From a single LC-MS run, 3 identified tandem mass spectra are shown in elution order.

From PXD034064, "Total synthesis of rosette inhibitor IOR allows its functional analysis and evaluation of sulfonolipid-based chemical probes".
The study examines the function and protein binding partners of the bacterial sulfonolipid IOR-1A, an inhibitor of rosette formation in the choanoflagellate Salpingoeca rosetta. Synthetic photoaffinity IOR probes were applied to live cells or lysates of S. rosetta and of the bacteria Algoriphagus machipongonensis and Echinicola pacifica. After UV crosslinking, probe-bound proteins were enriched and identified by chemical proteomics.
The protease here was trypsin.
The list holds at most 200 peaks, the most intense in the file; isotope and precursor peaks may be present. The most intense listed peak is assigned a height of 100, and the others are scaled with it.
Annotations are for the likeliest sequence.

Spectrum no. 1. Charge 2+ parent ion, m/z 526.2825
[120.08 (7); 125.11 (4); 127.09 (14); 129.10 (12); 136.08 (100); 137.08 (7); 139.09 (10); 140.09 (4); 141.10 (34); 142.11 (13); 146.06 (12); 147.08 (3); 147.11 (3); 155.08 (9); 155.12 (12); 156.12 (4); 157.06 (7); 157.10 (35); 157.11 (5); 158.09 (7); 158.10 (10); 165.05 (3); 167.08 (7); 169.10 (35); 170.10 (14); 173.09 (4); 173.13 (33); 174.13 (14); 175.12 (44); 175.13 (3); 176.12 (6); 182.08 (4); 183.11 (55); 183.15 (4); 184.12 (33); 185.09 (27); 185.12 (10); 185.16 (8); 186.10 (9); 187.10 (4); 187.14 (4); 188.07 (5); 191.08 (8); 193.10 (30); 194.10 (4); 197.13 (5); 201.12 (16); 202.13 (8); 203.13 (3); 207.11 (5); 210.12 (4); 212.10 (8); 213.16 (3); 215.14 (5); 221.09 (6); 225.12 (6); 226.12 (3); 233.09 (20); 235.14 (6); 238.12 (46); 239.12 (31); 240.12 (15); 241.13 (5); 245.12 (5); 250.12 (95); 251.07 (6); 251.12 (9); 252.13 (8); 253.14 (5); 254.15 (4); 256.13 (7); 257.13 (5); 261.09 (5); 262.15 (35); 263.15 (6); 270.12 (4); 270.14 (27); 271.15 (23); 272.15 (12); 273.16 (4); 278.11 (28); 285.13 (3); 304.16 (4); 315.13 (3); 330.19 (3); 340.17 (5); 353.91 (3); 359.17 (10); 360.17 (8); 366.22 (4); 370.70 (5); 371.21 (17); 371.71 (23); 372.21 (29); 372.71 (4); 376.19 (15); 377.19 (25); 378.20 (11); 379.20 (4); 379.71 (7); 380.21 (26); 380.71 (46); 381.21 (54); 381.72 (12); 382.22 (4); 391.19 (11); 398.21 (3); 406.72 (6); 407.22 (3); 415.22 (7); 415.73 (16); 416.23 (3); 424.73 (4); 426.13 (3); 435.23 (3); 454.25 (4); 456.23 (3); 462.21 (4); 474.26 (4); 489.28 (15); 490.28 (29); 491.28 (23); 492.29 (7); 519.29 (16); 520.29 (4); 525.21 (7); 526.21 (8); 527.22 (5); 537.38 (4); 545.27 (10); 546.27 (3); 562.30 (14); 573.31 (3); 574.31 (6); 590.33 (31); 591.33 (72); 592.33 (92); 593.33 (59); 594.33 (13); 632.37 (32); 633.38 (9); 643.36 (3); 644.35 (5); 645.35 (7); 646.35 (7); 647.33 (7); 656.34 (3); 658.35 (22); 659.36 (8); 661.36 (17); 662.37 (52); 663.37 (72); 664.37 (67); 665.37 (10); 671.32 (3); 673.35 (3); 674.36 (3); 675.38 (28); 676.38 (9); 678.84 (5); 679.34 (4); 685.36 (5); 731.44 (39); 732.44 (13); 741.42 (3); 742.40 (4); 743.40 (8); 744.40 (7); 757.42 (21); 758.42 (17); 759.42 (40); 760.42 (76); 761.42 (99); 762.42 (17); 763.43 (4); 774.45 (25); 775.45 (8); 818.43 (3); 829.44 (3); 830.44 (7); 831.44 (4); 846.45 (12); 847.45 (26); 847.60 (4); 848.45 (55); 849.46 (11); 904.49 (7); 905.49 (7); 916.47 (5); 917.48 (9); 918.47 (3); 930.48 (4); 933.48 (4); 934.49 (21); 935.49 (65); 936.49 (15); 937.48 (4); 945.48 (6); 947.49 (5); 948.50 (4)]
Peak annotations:
ion	m/z
y1 +R	175.12
y2 +S	262.15
y3 +E	391.19
y4 +K(+43.01)	562.30
y5 +I	675.38
y6 +V	774.45
b2 +NY	278.11
b3 +V	377.19
b5 +IK(+43.01)	661.36
y1-18	157.11
y1-17	158.09
y2-17	245.12
y4-17	545.27
y5-17	658.35
y6-17	757.42
b2-17	261.09
b3-18	359.17
b5-18	643.36
a2	250.12
Y immonium	136.08
Y immonium 13C	137.08
y1 13C	176.12
a2 13C	251.12
y2 13C	263.15
y4-17 13C	546.27
y5-17 13C	659.36
y5 13C	676.38
y6 13C	775.45
Call: NYVIK(+43.01)ESR
Confidence in the match: 0.90
Calculated mass: 1050.5458 Da

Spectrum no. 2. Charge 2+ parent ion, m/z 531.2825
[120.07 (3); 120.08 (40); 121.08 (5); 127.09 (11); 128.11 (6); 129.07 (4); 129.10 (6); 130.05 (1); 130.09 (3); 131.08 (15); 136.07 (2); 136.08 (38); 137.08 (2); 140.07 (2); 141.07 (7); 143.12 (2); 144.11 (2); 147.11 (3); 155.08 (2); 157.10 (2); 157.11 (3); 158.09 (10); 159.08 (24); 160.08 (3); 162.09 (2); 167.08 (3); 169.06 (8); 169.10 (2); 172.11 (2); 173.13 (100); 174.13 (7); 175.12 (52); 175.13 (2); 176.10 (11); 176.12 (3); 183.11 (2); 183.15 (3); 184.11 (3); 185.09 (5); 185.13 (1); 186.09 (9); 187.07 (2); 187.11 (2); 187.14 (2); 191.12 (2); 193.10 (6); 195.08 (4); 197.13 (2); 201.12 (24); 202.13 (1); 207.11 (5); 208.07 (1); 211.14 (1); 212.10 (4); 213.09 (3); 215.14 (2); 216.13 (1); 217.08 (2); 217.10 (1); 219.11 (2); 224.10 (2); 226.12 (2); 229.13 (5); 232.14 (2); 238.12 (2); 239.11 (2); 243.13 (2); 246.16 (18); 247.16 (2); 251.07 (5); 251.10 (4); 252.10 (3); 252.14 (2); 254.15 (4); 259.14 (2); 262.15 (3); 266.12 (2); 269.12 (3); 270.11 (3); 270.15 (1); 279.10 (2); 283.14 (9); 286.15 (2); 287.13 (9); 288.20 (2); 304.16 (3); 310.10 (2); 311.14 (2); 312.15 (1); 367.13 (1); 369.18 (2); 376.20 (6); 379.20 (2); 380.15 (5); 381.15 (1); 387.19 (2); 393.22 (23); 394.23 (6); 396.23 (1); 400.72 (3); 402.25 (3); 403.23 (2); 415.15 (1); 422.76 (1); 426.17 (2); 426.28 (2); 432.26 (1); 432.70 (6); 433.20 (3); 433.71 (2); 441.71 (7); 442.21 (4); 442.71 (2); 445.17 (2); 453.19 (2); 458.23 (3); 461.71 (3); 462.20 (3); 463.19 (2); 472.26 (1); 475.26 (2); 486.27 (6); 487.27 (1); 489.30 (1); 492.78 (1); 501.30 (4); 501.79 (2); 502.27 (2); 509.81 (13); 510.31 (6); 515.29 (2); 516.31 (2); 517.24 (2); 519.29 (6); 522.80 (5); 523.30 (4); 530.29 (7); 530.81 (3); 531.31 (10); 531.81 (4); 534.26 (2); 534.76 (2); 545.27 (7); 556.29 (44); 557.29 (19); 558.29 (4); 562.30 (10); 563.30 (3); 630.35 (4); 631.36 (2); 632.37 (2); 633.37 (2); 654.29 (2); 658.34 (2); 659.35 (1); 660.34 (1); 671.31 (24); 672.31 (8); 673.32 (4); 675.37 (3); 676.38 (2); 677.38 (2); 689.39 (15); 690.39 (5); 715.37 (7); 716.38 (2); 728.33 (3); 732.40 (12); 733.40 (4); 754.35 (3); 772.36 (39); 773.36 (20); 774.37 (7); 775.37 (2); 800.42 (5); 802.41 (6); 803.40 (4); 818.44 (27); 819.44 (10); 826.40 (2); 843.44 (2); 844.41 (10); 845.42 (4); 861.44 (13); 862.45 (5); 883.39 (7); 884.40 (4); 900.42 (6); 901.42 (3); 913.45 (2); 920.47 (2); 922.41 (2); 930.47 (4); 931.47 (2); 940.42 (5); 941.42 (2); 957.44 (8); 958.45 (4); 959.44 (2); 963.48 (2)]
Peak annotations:
ion	m/z
y1 +R	175.12
y2 +E	304.16
y3 +K(+43.01)	475.26
y4 +S	562.30
y5 +L	675.37
y6 +G	732.40
y7 +E	861.44
b2 +SI	201.12
b4 +EG	387.19
y1-18	157.11
y1-17	158.09
y2-18	286.15
y2-17	287.13
y3-17	458.23
y4-17	545.27
y6-17	715.37
y7-18	843.44
y7-17	844.41
b2-18	183.11
b3-18	312.15
b4-18	369.18
a2	173.13
a2 13C	174.13
a2 13C2	175.13
y1 13C	176.12
b2 13C	202.13
y4 13C	563.30
y5 13C	676.38
y6 13C	733.40
y7-17 13C	845.42
y7 13C	862.45
Call: SIEGLSK(+43.01)ER
Confidence in the match: 0.90
Calculated mass: 1060.5513 Da

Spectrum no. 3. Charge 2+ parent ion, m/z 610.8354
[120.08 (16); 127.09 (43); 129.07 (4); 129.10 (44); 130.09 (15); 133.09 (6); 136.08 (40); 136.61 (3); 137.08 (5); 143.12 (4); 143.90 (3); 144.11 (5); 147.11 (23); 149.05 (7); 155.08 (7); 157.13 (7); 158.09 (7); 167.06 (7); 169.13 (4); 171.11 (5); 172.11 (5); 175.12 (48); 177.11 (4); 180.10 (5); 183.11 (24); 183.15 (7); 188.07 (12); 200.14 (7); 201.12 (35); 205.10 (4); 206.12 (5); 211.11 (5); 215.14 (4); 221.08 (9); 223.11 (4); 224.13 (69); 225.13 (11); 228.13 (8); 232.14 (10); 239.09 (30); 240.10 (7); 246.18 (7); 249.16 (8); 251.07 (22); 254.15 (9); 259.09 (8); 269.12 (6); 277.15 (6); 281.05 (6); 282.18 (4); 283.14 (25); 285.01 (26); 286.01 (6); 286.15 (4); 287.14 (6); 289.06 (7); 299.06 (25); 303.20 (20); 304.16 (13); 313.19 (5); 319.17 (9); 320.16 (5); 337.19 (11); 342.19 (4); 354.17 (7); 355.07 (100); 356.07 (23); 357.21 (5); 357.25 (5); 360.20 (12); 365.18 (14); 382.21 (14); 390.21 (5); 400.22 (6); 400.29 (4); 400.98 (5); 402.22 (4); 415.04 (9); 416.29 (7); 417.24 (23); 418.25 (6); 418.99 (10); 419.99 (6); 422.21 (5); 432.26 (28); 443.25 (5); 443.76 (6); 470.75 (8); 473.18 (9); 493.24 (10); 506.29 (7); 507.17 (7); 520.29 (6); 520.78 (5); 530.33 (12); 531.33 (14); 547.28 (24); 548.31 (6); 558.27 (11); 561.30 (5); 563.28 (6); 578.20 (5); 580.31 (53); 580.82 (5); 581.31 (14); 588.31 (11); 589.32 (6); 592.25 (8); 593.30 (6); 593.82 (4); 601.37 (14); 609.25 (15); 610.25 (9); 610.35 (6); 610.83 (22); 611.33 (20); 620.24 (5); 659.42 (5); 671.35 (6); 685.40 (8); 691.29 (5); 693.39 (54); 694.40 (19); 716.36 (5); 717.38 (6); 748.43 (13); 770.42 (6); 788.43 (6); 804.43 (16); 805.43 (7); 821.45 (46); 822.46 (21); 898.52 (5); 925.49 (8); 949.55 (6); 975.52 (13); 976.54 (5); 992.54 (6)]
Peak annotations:
ion	m/z
y1 +R	175.12
y2 +E	304.16
y3 +L	417.24
y4 +Y	580.31
y5 +L	693.39
y6 +Q	821.45
b3 +EVK(+43.01)	400.22
b6 +QLY	804.43
y1-17	158.09
y2-18	286.15
y2-17	287.14
y4-17	563.28
y6-18(2+)	402.22
y7-17	975.52
b2-18	211.11
b3-18	382.21
a2	201.12
Y immonium	136.08
Y immonium 13C	137.08
y3 13C	418.25
y4 13C	581.31
y5 13C	694.40
b6 13C	805.43
y6 13C	822.46
y7-17 13C	976.54
Call: EVK(+43.01)QLYLER
Confidence in the match: 0.90
Calculated mass: 1219.6561 Da